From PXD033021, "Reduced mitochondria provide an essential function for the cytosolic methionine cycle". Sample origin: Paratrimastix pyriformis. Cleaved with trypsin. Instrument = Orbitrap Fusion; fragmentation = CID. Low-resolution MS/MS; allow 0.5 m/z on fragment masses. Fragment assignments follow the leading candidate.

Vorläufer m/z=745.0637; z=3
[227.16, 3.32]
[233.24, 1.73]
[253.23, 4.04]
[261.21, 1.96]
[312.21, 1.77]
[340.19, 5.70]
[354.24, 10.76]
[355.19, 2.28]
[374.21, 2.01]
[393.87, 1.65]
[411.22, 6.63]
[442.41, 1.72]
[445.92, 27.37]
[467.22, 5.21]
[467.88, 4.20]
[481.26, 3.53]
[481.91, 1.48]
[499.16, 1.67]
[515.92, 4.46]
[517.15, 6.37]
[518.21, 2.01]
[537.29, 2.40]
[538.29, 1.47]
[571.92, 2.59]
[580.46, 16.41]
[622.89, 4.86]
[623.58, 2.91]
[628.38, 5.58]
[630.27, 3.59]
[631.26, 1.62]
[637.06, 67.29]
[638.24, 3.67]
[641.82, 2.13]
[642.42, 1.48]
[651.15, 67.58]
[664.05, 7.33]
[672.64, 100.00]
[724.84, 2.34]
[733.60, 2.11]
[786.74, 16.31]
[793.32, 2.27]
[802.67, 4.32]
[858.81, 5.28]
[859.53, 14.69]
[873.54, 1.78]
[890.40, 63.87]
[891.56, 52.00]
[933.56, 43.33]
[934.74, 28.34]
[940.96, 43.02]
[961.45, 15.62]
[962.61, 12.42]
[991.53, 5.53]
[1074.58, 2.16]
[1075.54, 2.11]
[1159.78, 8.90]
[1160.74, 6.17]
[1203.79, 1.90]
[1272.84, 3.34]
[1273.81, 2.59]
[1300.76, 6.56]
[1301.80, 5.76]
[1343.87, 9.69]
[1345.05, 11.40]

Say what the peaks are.
253.23	y2
354.24	y3
355.19	y3 M+1
442.41	b2
445.92	y7++
481.26	y8++
517.15	y4
518.21	y4 M+1
580.46	b8++
630.27	y5
631.26	y5 M+1
637.06	b9++
651.15	y11++
672.64	b10++ or b4
786.74	b5
793.32	y6
802.67	b12++
890.40	y7
933.56	b6
934.74	b6 M+1
940.96	b14++
961.45	y8
1074.58	y9
1159.78	b8
1160.74	b8 M+1
1203.79	y10
1272.84	b9
1273.81	b9 M+1
1300.76	y11
1301.80	y11 M+1
1343.87	b10

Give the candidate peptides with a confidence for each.
#1 (tmt)-LVTENFPEIAPYIYTPH (prob. 0.99)